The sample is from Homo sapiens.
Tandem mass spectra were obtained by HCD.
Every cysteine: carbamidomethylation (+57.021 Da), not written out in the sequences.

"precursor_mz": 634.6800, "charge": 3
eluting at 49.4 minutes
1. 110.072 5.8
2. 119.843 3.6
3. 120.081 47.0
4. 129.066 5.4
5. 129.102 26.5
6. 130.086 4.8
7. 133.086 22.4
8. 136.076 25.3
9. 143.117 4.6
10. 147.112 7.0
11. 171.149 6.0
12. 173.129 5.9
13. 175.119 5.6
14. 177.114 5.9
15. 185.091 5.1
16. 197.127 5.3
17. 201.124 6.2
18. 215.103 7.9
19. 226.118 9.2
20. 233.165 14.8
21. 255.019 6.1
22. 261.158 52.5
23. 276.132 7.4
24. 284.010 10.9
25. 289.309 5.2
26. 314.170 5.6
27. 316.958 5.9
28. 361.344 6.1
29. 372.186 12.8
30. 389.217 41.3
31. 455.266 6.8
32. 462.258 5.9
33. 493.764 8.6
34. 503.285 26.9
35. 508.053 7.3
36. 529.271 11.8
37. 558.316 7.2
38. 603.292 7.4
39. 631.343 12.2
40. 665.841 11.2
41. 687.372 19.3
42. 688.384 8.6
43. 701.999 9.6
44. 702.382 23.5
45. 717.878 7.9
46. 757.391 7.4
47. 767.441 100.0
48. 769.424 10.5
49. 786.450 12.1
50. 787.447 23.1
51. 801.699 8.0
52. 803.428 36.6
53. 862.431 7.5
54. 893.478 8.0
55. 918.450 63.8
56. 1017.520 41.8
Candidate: LFGQAGLVVVDTAQIENK (99%)
Chemical formula: C85H140N22O27; Calculated mass: 1901.0258 Da; Precursor mass error: -4.0 ppm; Backbone bonds with an ion: 10 of 17; Species: Homo sapiens; Observed mass: 1901.018 Da; Stretches of unproven order: L1-F2, G3-L7, I15-N17
Peak annotations:
  147.112 y1
  503.285 y4
  631.343 y5
  702.382 y6
  803.428 y7
  918.450 y8
  1017.520 y9
  261.158 b2
  687.372 b7
  786.450 b8
  129.102 y1-H2O
  130.086 y1-NH3
  372.186 y3-H2O
  769.424 b8-NH3
  233.165 a2
  129.066 internal AG
  215.103 internal VD
  314.170 internal VVD
  120.081 F immonium